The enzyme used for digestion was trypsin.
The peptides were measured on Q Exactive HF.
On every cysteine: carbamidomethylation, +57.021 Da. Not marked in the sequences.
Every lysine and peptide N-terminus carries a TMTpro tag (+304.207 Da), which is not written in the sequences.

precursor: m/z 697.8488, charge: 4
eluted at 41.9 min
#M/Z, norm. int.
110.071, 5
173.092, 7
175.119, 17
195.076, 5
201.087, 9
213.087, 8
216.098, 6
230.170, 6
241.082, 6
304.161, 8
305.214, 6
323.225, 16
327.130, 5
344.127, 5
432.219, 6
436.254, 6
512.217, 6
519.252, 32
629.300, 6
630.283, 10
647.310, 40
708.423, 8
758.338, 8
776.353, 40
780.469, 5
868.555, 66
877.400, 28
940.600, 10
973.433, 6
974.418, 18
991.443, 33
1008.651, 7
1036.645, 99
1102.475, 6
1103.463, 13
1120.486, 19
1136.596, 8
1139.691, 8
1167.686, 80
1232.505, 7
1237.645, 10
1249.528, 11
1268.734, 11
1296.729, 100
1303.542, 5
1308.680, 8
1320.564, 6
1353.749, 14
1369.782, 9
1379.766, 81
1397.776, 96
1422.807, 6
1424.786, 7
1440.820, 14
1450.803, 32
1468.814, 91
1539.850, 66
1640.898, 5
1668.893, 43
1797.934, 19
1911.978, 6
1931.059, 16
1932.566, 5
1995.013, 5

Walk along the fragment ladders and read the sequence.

Since the precursor at m/z 697.8488 has charge 4+, its neutral mass is 2787.366 Da.

From the C-terminus, the y series, with water plus one proton (19.018) as its origin:
y1 175.119: +156.101 = R
y2 304.161: +129.042 = E
y3 432.219: +128.058 = Q
y4 519.252: +87.033 = S
y5 647.310: +128.058 = Q
y6 776.353: +129.043 = E
y7 877.400: +101.047 = T
y8 991.443: +114.043 = N
y9 1120.486: +129.043 = E
y10 1249.528: +129.042 = E
y11 1320.564: +71.036 = A
What is left from the last y ion to MH+: 1467.81 = residues not identified by this step

The b series goes from the N-terminus, and its starting value is a proton (1.007):
b1 436.254: +435.247 = M with the terminal +304.21
b2 868.555: +432.301 = K(+304.21)
b4 1036.645: +168.090 = perhaps A + P (order unknown)
b5 1167.686: +131.041 = M
b6 1296.729: +129.043 = E
b7 1397.776: +101.047 = T
b8 1468.814: +71.038 = A
b9 1539.850: +71.036 = A
b10 1668.893: +129.043 = E
b11 1797.934: +129.041 = E
b12 1911.978: +114.044 = N

Putting the steps together: MK<168.090>METAAEENTEQSQER. This is not a full sequence.

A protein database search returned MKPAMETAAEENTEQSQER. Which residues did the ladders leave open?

168.090: PA, 168.090 by calculation
Total: 2787.366 Da calculated, 2787.366 Da from the precursor.

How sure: secure, 99%
Matched peaks: int TA 173.09, y1 175.12, int AE 201.09, int NT 216.10, y2 304.16, tag ion 305.21, y3 432.22, b1 436.25, y4 519.25, y5-18 629.30, y5-17 630.28, y5 647.31, y6-18 758.34, y6 776.35, b2 868.56, y7 877.40, y8-18 973.43, y8-17 974.42, y8 991.44, a4 1008.65, b4 1036.65, y9-18 1102.48, y9-17 1103.46, y9 1120.49, a5 1139.69, b5 1167.69, y10-17 1232.51, y10 1249.53, a6 1268.73, b6 1296.73, y11-17 1303.54, y11 1320.56, a7 1369.78, b7-18 1379.77, b7 1397.78, a8 1440.82, b8-18 1450.80, b8 1468.81, b9 1539.85, a10 1640.90, b10 1668.89, b11 1797.93, b12 1911.98, b13-18 1995.01